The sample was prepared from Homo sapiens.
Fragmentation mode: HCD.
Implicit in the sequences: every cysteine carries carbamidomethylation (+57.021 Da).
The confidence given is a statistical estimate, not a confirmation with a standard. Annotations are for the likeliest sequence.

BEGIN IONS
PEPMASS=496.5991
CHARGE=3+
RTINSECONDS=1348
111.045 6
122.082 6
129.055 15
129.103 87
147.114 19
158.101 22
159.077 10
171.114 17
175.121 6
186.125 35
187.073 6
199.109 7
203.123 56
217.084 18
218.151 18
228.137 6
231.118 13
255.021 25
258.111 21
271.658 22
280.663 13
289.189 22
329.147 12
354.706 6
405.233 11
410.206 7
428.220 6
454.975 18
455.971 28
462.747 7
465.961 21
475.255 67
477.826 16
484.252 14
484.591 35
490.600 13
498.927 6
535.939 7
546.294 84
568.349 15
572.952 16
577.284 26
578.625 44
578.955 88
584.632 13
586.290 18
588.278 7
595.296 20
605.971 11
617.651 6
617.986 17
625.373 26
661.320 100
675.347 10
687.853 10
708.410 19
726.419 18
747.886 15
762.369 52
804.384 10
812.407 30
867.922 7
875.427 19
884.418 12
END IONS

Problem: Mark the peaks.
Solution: y1 (147.114); y2 (218.151); y3 (289.189); y5 (475.255); y6 (546.294); y7 (661.320); y8 (762.369); y13++ (595.296); y15++ (687.853); b2 (171.114); b6 (568.349); b7 (625.373); b8 (726.419); y1-H2O (129.103); y13-H2O++ (586.290); b8-H2O (708.410); b8-H2O++ (354.706); b9-H2O++ (405.233); b10-H2O++ (462.747); parent-H2O+++ (490.600); internal AGE (258.111); internal AGEA (329.147); internal PTAGT (428.220)

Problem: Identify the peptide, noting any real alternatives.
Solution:
1. LGKPTAGTTDAGEAAK (confident, 99%)

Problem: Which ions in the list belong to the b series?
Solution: b2, b6, b7 and b8.

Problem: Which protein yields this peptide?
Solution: MAP7 domain-containing protein 2 (MAP7D2, Q96T17), residues 387 to 402.

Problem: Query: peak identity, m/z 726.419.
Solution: The signal at m/z 726.419 corresponds to b8, namely the first 8 residues (LGKPTAGT), charge 1+.